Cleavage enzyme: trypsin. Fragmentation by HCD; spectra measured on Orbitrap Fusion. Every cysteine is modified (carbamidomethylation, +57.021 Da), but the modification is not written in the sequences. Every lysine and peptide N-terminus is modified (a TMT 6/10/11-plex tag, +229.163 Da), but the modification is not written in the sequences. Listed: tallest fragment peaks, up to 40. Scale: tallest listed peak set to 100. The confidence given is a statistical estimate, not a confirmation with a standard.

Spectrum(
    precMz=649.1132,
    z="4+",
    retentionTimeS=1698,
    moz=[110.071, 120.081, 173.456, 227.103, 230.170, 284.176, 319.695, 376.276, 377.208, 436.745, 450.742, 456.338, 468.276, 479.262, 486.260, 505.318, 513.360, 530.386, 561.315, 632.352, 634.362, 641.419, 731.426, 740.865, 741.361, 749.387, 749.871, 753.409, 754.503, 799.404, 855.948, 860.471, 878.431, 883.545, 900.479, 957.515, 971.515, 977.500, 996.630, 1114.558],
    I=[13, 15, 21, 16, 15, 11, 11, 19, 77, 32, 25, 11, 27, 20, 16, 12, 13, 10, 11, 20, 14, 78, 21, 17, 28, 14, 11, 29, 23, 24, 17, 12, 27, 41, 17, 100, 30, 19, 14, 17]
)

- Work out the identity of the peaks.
  641.419 (b4), 883.545 (b6), 741.361 (y10-NH3^2), 878.431 (y5), 799.404 (y11^2), 754.503 (b5), 376.276 (y1), 977.500 (y6), 855.948 (y12^2), 740.865 (y10-H2O^2), 1114.558 (y7), 230.170 (cleaved tag), 634.362 (y3), 749.387 (y4), 996.630 (b7), 513.360 (b3), 110.071 (imm H), 505.318 (y2), 456.338 (b2), 749.871 (y10^2)

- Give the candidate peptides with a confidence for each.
  1) ILGQIELVQQQHVEDEEK - almost certain

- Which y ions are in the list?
  y1, y2, y3, y4, y5, y6, y7, y10, y11 and y12.

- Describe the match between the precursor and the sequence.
  By calculation the m/z is 649.1114, which means an error of +2.8 ppm.